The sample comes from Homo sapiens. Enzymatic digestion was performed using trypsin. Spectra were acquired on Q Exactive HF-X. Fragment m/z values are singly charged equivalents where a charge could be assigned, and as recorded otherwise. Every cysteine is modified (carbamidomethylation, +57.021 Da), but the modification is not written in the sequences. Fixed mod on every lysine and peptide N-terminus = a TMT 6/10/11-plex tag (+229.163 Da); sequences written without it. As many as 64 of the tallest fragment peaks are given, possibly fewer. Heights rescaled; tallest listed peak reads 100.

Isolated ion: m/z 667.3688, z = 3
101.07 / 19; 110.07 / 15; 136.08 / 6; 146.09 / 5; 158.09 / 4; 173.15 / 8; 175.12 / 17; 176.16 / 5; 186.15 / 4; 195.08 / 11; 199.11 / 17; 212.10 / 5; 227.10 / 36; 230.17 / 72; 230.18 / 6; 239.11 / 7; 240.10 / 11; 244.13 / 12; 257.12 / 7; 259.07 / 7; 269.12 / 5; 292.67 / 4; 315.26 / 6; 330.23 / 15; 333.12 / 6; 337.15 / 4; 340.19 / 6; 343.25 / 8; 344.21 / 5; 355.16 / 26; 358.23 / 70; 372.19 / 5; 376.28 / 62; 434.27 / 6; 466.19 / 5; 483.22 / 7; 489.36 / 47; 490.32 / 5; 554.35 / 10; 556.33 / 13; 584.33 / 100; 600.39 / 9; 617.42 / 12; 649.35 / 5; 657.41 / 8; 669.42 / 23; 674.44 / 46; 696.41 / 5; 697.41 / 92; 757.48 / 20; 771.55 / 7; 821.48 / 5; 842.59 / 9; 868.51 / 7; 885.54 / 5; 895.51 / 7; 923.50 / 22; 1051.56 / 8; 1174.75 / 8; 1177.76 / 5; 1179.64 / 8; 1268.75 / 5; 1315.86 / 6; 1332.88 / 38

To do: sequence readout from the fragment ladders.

The neutral mass calculated from the precursor m/z 667.3688 and charge 3+ is 1999.085 Da.

In the y series, reading runs from the C-terminus and begins at water plus a proton (19.018):
y1 376.28: +357.26 = K(+229.16)
y2 489.36: +113.08 = L/I
y3 617.42: +128.06 = Q
y4 674.44: +57.02 = G
y5 821.48: +147.04 = M(+15.99)
How far from the last y ion to MH+? 1178.61 = residues left unassigned

For the b series, read from the N-terminus and start from a proton (1.007):
b1 358.23: +357.22 = Q with the terminal +229.16
b3 584.33: +226.10 = possibly E + P (order not shown)
b4 697.41: +113.08 = L/I
b6 923.50: +226.09 = possibly E + P (order not shown)
b7 1051.56: +128.06 = Q

Between the cleavages of b 1051.56 and y 821.48, by the precursor mass: 128.06 = Q

Together the steps give Q[226.10]L[226.09]QQM(+15.99)GQLK, with each open stretch written as its mass. I and L are not distinguished.

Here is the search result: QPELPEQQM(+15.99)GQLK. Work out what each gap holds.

Gap 226.10 -> PE (226.095)
Gap 226.09 -> PE (226.095)
The whole peptide comes to 1999.081 Da, against 1999.085 measured.

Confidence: 99%
Fragment annotation: y1 = 376.28 | y2 = 489.36 | y3 = 617.42 | y4 = 674.44 | y5 = 821.48 | b1 = 358.23 | b3 = 584.33 | b4 = 697.41 | b6 = 923.50 | b7 = 1051.56 | y3-NH3 = 600.39 | y4-NH3 = 657.41 | y5-CH4SO = 757.48 | y6-CH4SO = 885.54 | a1 = 330.23 | a3 = 556.33 | a4 = 669.42 | a6 = 895.51 | internal PE-CO = 199.11 | internal PE = 227.10 | internal QQ = 257.12 | internal QM(+15.99)G = 333.12 | internal PEQ-H2O = 337.15 | internal PEL = 340.19 | internal PEQ = 355.16 | internal PEQQ = 483.22 | immonium Q = 101.07 | tag ion = 230.17